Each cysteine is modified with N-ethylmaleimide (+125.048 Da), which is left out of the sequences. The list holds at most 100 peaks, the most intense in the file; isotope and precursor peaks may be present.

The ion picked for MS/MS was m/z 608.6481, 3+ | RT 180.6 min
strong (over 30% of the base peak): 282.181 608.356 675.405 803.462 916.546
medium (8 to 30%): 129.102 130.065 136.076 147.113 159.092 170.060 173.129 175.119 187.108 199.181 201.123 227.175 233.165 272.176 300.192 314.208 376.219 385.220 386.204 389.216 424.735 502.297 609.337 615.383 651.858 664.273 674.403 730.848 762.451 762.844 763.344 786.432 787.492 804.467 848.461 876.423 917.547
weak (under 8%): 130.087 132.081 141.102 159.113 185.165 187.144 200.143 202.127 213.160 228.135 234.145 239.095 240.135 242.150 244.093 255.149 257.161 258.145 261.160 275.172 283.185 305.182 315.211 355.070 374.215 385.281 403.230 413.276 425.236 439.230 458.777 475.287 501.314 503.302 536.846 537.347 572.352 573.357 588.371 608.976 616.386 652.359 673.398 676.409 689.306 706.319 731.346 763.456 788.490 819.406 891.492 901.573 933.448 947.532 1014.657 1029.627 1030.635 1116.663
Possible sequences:
1. WKDFELNEFLVQQK | confident, 99%
Mods: none | Formula: C86H126N20O24 | Monoisotopic mass: 1822.9254 Da | Error: -1.6 ppm | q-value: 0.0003
Annotated peaks: y1-18 at 129.102, y1-17 at 130.087, y1 at 147.113, imm. W at 159.092, y2-18 at 257.161, y2-17 at 258.145, y2 at 275.172, y3-18 at 385.220, y3-17 at 386.204, y3 at 403.230, y4 at 502.297, y4 M+1 at 503.302, y5 at 615.383, y5 M+1 at 616.386, b5 at 706.319, y6 at 762.451, y6 M+1 at 763.456, b6 at 819.406, y7 at 891.492, b7 at 933.448

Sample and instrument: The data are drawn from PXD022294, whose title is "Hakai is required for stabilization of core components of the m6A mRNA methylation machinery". The sample analysed here came from Drosophila melanogaster. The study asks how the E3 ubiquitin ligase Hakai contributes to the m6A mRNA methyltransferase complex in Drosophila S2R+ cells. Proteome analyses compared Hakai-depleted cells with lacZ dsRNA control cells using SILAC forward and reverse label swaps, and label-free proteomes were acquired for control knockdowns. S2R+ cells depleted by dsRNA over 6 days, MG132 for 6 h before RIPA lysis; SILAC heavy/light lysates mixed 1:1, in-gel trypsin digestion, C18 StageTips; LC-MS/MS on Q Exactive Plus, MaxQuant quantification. Proteins were proteolysed with trypsin. Fragmentation by HCD; spectra measured on Q Exactive Plus.